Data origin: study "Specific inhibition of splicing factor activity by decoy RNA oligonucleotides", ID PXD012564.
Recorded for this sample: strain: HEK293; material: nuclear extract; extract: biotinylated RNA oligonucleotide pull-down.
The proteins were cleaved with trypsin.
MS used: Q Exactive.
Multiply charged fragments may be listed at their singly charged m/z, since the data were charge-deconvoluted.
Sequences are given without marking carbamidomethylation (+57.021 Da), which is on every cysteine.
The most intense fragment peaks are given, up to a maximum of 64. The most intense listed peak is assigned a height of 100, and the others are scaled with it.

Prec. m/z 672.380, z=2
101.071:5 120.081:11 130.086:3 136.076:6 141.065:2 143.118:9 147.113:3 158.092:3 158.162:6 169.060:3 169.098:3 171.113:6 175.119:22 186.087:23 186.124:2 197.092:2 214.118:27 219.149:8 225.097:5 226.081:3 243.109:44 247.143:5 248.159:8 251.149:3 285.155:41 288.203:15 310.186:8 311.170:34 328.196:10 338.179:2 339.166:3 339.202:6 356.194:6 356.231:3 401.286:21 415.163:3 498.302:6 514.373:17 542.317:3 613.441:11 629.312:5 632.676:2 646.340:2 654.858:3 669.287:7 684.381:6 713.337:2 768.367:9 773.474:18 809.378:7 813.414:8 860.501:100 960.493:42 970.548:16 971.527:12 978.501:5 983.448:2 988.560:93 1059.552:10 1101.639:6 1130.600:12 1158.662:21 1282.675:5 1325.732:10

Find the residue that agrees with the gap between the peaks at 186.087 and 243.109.
The peaks are 57.022 apart, matching glycine (G) with residue mass 57.021.

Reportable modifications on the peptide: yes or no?
Modifications to report: none.

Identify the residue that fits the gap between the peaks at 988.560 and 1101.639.
Observed 113.079, residue mass 113.084, matched to leucine or isoleucine (L/I).

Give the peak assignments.
101.071: Imm-Q
143.118: internal GL-CO
158.092: a2+
169.060: b2-NH3+
171.113: internal GL
175.119: y1+
186.087: b2+
225.097: b3-H2O+
226.081: b3-NH3+
243.109: b3+
285.155: internal NGL
288.203: y2+
328.196: a4+
338.179: b4-H2O+
339.166: b4-NH3+
356.194: b4+
401.286: y3+
514.373: y4+
542.317: y9-H2O++
613.441: y5+
773.474: y6+
860.501: y7+
970.548: y8-H2O+
971.527: y8-NH3+
988.560: y8+
1101.639: y9+
1158.662: y10+

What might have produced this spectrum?
#1 ANGLQSCVIIIR (confident)

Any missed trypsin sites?
No, none.

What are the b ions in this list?
b2, b3 and b4.

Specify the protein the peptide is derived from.
Zinc finger RNA-binding protein (ZFR, Q96KR1), residues 916 to 927.

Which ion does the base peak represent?
The ion y7+ accounts for m/z 860.501: the last 7 residues (SCVIIIR), charge 1+.